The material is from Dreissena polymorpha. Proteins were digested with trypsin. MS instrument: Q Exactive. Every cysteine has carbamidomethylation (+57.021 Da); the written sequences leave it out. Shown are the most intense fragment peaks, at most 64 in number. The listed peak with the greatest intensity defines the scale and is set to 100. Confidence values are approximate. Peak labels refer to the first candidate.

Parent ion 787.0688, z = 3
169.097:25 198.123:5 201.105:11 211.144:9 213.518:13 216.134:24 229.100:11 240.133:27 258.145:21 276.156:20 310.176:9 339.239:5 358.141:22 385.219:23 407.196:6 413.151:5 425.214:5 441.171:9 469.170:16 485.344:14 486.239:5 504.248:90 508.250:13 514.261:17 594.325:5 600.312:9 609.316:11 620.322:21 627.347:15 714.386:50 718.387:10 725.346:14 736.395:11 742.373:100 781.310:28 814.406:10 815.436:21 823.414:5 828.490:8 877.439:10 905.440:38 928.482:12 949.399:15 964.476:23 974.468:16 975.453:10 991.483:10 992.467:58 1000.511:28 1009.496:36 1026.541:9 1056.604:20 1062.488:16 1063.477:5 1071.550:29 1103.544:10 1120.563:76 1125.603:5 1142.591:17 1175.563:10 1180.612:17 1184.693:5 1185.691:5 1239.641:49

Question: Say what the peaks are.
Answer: 276.156 y2+; 407.196 y3+; 504.248 y4+; 714.386 y6+; 815.436 y7+; 1000.511 y9+; 1071.550 y10+; 1142.591 y11+; 1239.641 y12+; 620.322 y12++; 385.219 b3+; 514.261 b4+; 627.347 b5+; 742.373 b6+; 905.440 b7+; 992.467 b8+; 1120.563 b9+; 609.316 b10++; 823.414 b15++; 928.482 b17++; 258.145 y2-H2O+; 486.239 y4-H2O+; 600.312 y5-NH3+; 725.346 b6-NH3+; 1103.544 b9-NH3+; 814.406 b15-H2O++; 877.439 a7+; 964.476 a8+; 169.097 int(PA); 198.123 int(SK-H2O); 201.105 int(PM-CO); 211.144 int(PL); 216.134 int(SK); 229.100 int(PM); 240.133 int(PAA); 358.141 int(PME); 425.214 int(PAAGQ)

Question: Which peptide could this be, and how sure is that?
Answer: RLDEIDYSKPAAGQTPLPMEK - 99%